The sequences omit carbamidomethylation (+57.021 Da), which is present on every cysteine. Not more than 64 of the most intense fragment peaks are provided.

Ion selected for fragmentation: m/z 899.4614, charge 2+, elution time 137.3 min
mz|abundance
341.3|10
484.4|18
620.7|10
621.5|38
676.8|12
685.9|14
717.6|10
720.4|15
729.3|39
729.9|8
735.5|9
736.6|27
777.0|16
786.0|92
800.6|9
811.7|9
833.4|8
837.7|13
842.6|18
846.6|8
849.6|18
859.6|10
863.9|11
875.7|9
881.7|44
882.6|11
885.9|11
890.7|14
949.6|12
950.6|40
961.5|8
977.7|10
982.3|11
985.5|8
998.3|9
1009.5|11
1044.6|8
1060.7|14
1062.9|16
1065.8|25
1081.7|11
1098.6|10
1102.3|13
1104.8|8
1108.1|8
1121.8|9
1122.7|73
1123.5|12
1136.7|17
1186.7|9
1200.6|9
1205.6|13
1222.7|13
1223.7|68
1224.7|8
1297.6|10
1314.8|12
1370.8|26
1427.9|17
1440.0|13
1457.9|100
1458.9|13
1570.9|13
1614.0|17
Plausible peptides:
1. NLISFTGDTLDHLWR[Label:13C(6)15N(4)]: near certain
Calculated monoisotopic mass: 1796.9085 Da; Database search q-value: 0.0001; Residues whose order the peaks leave open: none
Assigned peaks: 1457.9: y12; 786.0: y13^2+; 1122.7: y9; 1223.7: y10; 950.6: y7; 729.3: y12^2+; 621.5: y4; 736.6: y5; 1370.8: y11; 1065.8: y8; 849.6: y6; 842.6: y14^2+; 484.4: y3; 1614.0: b14; 1427.9: b13; 685.9: y11^2+; 890.7: p-H2O^2+; 1458.9: y12 iso1; 1570.9: y13; 1123.5: y9 iso1; 949.6: b9; 1314.8: b12; 341.3: b3; 1297.6: b12-NH3; 1224.7: y10 iso1; 1104.8: y9-H2O; 1044.6: b10-H2O; 833.4: y14-H2O^2+

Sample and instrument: The sample comes from Staphylococcus aureus subsp. aureus str. Newman. Protease for the digest: trypsin. Fragmentation used: CID. Fragment tolerance: 0.5 m/z.